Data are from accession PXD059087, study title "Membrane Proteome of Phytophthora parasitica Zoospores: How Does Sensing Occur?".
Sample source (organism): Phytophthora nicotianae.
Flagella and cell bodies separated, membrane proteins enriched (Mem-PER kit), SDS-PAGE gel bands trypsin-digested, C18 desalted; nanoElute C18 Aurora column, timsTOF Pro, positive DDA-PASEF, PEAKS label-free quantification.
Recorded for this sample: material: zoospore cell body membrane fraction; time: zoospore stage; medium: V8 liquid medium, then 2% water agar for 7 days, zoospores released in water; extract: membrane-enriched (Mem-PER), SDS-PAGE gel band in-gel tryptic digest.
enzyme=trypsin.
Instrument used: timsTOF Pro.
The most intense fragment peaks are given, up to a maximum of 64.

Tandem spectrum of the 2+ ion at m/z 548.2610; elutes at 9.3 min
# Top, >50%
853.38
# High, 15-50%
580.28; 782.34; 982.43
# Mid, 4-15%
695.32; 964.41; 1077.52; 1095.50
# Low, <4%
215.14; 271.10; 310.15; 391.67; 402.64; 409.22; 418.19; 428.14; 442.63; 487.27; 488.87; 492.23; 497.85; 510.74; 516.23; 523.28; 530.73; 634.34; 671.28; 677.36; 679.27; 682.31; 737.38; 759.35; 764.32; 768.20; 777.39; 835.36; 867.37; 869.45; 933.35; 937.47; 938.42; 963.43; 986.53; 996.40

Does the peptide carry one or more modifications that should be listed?
The answer is no.

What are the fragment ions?
853.38 (y8); 782.34 (y7); 982.43 (y9); 580.28 (y5); 695.32 (y6); 1095.50 (precursor); 964.41 (y9-H2O); 516.23 (b5); 835.36 (y8-H2O); 764.32 (y7-H2O); 409.22 (y3); 215.14 (a2); 391.67 (y7^2); 418.19 (y8-H2O^2)

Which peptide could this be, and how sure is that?
LEASDGNAYR, 99%

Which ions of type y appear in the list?
y3, y5, y6, y7, y8 and y9.

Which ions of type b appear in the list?
b5.

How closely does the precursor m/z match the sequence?
Theory gives m/z 548.2569; the error is then +7.5 ppm.